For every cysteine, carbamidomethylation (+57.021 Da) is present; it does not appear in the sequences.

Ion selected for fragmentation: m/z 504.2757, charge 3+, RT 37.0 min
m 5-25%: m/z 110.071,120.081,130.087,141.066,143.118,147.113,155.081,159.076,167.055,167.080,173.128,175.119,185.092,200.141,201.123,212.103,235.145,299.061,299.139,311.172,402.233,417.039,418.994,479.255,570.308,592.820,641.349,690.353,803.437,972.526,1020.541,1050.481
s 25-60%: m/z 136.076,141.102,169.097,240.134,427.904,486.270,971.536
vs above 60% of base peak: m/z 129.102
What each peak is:
147.113: y1+
402.233: y4+
690.353: y6+
803.437: y7+
971.536: y9+
486.270: y9++
592.820: y12++
641.349: y13++
427.904: y13+++
159.076: b2+
129.102: y1-H2O+
130.087: y1-NH3+
141.066: b2-H2O+
212.103: b3-H2O+
240.134: int(APA)
311.172: int(APAA)
570.308: int(PALCK)
Proposed sequence: ASAPAAAPALCKPASK
How sure: 99%
Calculated monoisotopic mass: 1509.7973 Da; Mass error: +5.2 ppm; Explained intensity: 54%; Protein: Trinucleotide repeat-containing gene 6C protein (Tnrc6c, Q3UHC0); Precursor neutral mass: 1509.805 Da

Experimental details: Sample from Mus musculus. Conditions of this sample: strain: C57BL/6; material: forebrain; time: postnatal day 0; genotype: wild type; treatment: Ythdf2 antibody pull-down; extract: co-immunoprecipitation, in-gel digest. The proteins had been digested by trypsin. The fragmentation method was HCD, and the measurements were made on Q Exactive Plus.